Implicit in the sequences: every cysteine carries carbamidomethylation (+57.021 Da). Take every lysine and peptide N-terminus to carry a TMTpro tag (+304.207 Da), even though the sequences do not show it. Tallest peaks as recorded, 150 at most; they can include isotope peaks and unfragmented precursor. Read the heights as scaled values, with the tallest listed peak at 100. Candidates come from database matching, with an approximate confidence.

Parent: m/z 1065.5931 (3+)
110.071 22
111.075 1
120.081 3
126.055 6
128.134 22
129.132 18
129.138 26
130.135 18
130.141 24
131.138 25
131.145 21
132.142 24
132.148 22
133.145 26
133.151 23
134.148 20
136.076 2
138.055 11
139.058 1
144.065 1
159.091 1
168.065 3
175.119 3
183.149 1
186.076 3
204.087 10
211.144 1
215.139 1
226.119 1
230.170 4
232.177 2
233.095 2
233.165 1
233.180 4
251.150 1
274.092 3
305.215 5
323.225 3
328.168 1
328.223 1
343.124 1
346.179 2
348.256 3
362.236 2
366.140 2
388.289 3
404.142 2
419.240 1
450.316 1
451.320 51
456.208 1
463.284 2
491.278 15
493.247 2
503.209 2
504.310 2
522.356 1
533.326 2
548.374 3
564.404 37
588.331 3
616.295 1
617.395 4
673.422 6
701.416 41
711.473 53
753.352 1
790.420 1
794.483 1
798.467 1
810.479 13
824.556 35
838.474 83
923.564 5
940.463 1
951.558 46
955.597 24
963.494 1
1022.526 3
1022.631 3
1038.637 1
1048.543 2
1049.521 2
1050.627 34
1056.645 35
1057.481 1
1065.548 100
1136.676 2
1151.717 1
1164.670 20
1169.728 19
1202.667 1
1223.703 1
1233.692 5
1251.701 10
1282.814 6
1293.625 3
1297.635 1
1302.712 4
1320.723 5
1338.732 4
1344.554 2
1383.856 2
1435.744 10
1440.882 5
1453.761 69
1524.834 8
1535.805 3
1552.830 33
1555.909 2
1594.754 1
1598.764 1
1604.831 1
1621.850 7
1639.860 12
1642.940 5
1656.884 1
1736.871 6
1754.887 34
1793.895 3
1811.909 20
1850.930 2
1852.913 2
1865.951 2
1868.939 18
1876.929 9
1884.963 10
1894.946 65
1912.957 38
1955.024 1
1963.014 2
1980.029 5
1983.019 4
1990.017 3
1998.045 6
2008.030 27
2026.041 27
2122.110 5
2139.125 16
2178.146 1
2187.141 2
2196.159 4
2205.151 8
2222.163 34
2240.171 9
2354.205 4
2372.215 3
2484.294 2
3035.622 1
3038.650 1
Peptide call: GEPLHIVNSSDVSDGTLLTMLFIK
Confidence: 0.99
Modifications: only the fixed ones
Calculated mass: 3193.7554 Da
Explained intensity: 82%
Bonds covered: 23 of 23
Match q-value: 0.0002
Precursor neutral mass: 3193.757 Da
Order not fixed by the main ion series: none
Assigned peaks: Imm-H at 110.071; Imm-H 13C at 111.075; Imm-F at 120.081; tag reporter at 128.134; tag reporter at 129.132; tag reporter at 129.138; tag reporter at 130.135; tag reporter at 130.141; tag reporter at 131.138; tag reporter at 131.145; tag reporter at 132.142; tag reporter at 132.148; tag reporter at 133.145; tag reporter at 133.151; tag reporter at 134.148; PL-CO internal at 183.149; PL internal at 211.144; TL internal at 215.139; TM internal at 233.095; LH internal at 251.150; tag ion at 305.215; LTM-H2O internal at 328.168; TLL internal at 328.223; LTM internal at 346.179; b1 at 362.236; NSSD internal at 404.142; y1 at 451.320; a2 at 463.284; b2 at 491.278; TMLF internal at 493.247; y2 at 564.404; b3 at 588.331; a4 at 673.422; b4 at 701.416; y3 at 711.473; a5 at 810.479; y4 at 824.556; b5 at 838.474; a6 at 923.564; b6 at 951.558; y5 at 955.597; a7 at 1022.631; y6-H2O at 1038.637; b7 at 1050.627; y6 at 1056.645; a8 at 1136.676; y7-H2O at 1151.717; b8 at 1164.670; y7 at 1169.728; a9 at 1223.703; b9-H2O at 1233.692; b9 at 1251.701; y8 at 1282.814; b10-H2O at 1320.723; b10 at 1338.732; y9 at 1383.856; b11-H2O at 1435.744; y10 at 1440.882; b11 at 1453.761; a12 at 1524.834; b12-NH3 at 1535.805; b12 at 1552.830; y11 at 1555.909; b13-H2O at 1621.850; b13 at 1639.860; y12 at 1642.940; b14-H2O at 1736.871; b14 at 1754.887; b15-H2O at 1793.895; b15 at 1811.909; a16 at 1884.963; b16-H2O at 1894.946; b16 at 1912.957; a17 at 1998.045; b17-H2O at 2008.030; b17 at 2026.041; b18-NH3 at 2122.110; b18 at 2139.125; b19-H2O at 2222.163; b19 at 2240.171; b20-NH3 at 2354.205; b21 at 2484.294

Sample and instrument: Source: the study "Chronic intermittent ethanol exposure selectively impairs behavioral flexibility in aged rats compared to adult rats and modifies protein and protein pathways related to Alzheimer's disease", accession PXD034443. The biological material was derived from Rattus norvegicus. Digestion enzyme: trypsin. Recorded on Q Exactive HF.